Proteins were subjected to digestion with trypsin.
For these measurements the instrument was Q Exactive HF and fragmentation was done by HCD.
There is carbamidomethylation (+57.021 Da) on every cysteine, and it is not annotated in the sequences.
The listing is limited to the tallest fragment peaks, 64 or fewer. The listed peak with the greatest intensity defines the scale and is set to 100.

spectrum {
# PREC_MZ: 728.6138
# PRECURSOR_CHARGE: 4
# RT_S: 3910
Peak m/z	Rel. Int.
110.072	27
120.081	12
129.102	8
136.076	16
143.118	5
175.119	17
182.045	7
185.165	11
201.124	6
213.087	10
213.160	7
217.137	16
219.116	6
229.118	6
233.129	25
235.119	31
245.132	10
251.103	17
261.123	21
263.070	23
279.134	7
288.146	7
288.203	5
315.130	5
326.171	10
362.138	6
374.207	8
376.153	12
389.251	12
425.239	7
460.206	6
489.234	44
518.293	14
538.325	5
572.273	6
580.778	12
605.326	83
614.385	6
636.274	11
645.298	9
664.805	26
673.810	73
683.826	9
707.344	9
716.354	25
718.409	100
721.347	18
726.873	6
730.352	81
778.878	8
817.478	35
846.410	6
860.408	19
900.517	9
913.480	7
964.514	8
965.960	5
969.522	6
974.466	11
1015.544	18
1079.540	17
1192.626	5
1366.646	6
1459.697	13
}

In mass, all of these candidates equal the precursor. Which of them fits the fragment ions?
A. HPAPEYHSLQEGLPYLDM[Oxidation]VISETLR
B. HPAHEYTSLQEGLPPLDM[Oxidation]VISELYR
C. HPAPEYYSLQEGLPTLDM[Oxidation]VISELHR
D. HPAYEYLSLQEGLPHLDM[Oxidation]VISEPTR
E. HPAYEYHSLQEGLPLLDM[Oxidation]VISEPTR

A. Ion matches (b and y): 21 for A, 2 for B, 2 for C, 2 for D and 2 for E.

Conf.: very strong, 99%
Ion assignments: immonium H 110.072, immonium Y 136.076, y1 175.119, int VI-CO 185.165, int SL 201.124, int VI 213.160, int LD 229.118, int PY-CO 233.129, b2 235.119, int PY 261.123, int DM[Oxidation] 263.070, b3-H2O 288.146, y2 288.203, int QEG 315.130, int DM[Oxidation]V 362.138, int LPY 374.207, int LDM[Oxidation] 376.153, y3 389.251, b8(2+) 460.206, int PYLD 489.234, y4 518.293, b10(2+) 580.778, y5 605.326, int PYLDM[Oxidation] 636.274, b11(2+) 645.298, b12-H2O(2+) 664.805, b12(2+) 673.810, y6 718.409, b13-H2O(2+) 721.347, y12(2+) 726.873, b13(2+) 730.352, b14(2+) 778.878, y7 817.478, b15(2+) 860.408, y8-CH4SO 900.517, y8 964.514, b17-NH3(2+) 965.960, b17(2+) 974.466, y9-CH4SO 1015.544, y9 1079.540, y10 1192.626, b13 1459.697